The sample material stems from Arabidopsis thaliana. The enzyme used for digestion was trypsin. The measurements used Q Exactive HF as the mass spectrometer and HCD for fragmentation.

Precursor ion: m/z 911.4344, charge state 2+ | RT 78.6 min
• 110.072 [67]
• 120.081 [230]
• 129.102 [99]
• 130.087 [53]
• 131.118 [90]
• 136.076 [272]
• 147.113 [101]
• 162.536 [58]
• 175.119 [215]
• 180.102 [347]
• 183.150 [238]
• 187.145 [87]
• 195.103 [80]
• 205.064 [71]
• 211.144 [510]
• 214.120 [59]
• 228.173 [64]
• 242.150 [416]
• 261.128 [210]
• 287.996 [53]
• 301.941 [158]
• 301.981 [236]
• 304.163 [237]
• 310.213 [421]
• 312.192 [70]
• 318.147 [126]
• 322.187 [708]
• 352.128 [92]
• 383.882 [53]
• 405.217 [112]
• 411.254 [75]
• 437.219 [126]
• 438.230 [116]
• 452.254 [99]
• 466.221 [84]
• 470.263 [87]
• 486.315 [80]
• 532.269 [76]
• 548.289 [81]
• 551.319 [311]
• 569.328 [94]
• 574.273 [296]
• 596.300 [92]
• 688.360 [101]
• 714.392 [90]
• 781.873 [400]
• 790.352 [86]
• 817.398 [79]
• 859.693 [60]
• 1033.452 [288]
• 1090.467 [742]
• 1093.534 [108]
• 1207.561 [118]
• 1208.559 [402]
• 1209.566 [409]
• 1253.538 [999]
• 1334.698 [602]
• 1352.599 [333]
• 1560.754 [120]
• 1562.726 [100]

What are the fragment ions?
110.072 H immonium
120.081 F immonium
136.076 Y immonium
175.119 y1
183.150 internal PL-CO
211.144 internal PL
310.213 internal PLV
312.192 internal TPL
322.187 y2
437.219 y3
452.254 b5-H2O
470.263 b5
551.319 b6-H2O
569.328 b6
574.273 y4
714.392 b7-H2O
781.873 y13++
790.352 y6
1033.452 y8
1090.467 y9
1253.538 y10
1352.599 y11
1562.726 y13

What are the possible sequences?
TGTPLVYGGWTDHDFR
Confidence: 0.99

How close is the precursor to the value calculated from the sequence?
The calculated m/z is 911.4314, so the error is +3.3 ppm.

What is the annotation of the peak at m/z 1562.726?
m/z 1562.726 = y13; the last 13 residues (PLVYGGWTDHDFR), charge 1+.

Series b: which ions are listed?
b5 and b6.

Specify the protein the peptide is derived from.
EP1-like glycoprotein 1 (At1g78820, Q9ZVA1), residues 213 to 228 (shared; other genes: 3).